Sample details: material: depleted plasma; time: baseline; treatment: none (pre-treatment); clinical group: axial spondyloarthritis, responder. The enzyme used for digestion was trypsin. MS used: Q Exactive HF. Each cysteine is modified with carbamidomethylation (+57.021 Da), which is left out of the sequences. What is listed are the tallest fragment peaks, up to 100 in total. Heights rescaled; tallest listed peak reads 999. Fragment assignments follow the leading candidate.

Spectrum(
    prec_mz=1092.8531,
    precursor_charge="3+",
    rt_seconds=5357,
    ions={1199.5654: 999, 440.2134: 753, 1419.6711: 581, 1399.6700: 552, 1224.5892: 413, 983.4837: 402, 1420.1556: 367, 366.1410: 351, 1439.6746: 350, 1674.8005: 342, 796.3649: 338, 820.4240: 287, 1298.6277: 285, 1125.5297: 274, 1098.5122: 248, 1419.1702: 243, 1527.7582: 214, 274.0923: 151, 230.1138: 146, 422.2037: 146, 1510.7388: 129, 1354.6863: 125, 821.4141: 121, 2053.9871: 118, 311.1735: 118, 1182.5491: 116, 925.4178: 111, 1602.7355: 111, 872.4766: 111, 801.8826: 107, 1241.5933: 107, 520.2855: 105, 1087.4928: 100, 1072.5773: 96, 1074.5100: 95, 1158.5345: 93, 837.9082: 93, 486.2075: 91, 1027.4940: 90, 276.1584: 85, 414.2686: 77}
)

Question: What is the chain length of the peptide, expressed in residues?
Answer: Length: 28 residues.

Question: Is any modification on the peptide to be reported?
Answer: Yes. Present: cyclisation to pyroglutamate on the N-terminus.

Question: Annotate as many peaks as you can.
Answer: 276.16 = y2 | 520.29 = y4 | 820.42 = y7 | 983.48 = y8 | 1098.51 = y9 | 1199.57 = y10 | 1298.63 = y11 | 1399.67 = y12 | 1527.76 = y13 | 1674.80 = y14 | 837.91 = y14 2+ | 1419.17 = y24 2+ | 311.17 = b3 | 440.21 = b4 | 796.36 = b7 | 925.42 = b8 | 1125.53 = b10 | 1224.59 = b11 | 1439.67 = b13 | 1602.74 = b14 | 801.88 = b14 2+ | 1182.55 = y10-NH3 | 1510.74 = y13-NH3 | 422.20 = b4-H2O | 230.11 = internal QT | 1419.67 = y24 2+ M+1

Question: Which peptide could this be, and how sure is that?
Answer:
  (pyro)-QAKEPCVESLVSQYFQTVTDYGKDLMEK, probability 99%

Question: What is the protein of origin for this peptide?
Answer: Apolipoprotein A-II (APOA2, P02652), residues 24 to 51.

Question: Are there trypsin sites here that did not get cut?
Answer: Cleavage was missed after K3 and K23, for a total of 2.

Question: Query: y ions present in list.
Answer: y2, y4, y7, y8, y9, y10, y11, y12, y13, y14 and y24.

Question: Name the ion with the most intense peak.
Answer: m/z 1199.5654: y10, the last 10 residues (TDYGKDLMEK), charge 1+.